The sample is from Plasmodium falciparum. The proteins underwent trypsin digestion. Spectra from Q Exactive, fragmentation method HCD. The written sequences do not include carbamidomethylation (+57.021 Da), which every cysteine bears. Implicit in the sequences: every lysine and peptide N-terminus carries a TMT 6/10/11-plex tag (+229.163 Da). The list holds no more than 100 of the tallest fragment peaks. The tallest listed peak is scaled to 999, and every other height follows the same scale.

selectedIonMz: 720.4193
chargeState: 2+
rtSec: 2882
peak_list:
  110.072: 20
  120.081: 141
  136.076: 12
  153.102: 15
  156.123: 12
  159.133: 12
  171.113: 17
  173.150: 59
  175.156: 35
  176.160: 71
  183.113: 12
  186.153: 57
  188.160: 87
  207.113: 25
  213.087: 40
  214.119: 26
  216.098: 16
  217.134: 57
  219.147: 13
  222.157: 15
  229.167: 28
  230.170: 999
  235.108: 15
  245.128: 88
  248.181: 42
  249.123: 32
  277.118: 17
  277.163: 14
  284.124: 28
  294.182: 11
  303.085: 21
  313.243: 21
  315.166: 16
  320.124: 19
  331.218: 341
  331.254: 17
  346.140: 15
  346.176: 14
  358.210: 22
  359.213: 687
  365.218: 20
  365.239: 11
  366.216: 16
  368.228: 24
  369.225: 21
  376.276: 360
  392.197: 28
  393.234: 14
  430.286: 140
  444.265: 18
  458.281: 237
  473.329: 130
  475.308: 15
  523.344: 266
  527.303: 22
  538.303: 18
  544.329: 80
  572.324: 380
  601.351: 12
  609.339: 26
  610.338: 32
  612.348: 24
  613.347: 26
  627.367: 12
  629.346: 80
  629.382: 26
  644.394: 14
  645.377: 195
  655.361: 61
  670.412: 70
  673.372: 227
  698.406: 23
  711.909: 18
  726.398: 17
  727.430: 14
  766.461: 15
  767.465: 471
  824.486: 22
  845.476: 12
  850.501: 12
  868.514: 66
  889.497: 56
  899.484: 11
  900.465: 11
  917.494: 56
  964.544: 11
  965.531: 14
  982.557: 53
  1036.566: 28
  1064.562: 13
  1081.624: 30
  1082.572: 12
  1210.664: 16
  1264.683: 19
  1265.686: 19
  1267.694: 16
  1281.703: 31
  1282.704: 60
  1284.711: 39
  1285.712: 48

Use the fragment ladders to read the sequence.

The precursor sits at m/z 720.4193 with charge 2+, so the neutral mass is 1438.824 Da.

y ions: C-terminus first, starting mass water plus a proton (19.018):
y1 376.276: +357.258 = K(+229.16)
y2 523.344: +147.068 = F
y3 670.412: +147.068 = F
y4 767.465: +97.053 = P
y5 868.514: +101.049 = T
y6 982.557: +114.043 = N
y7 1081.624: +99.067 = V
MH+ exceeds the last y ion by 358.21, corresponding to E with the terminal +229.16

In the b series, reading runs from the N-terminus and begins at a proton (1.007):
b1 359.213: +358.206 = E with the terminal +229.16
b2 458.281: +99.068 = V
b3 572.324: +114.043 = N
b4 673.372: +101.048 = T
b6 917.494: +244.122 = a gap that could be F + P, or L/I + M
b7 1064.562: +147.068 = F
How far from the last b ion to MH+ minus water? 357.26 = K(+229.16)

Record: peptide EVNTPFFK, matched; mass 1438.823 Da, calculated.

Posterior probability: 99%
Explained peaks: whole tag (230.170); b(1) (359.213); y(4) (767.465); b(3) (572.324); y(1) (376.276); a(1) (331.218); y(2) (523.344); b(2) (458.281); b(4) (673.372); a(4) (645.377); imm(F) (120.081); a(2) (430.286); internal PF (245.128); a(3) (544.329); y(3) (670.412); y(5) (868.514); b(4)-H2O (655.361); internal PF-CO (217.134); a(6) (889.497); b(6) (917.494); y(6) (982.557); y(7) (1081.624); internal PFF (392.197); a(7) (1036.566); internal VN (214.119); parent-NH3^2 (711.909); internal VNT (315.166); internal NT (216.098); y(6)-NH3 (965.531); internal TPF (346.176); b(7) (1064.562); y(5)-H2O (850.501); y(6)-H2O (964.544); b(6)-H2O (899.484); b(6)-NH3 (900.465)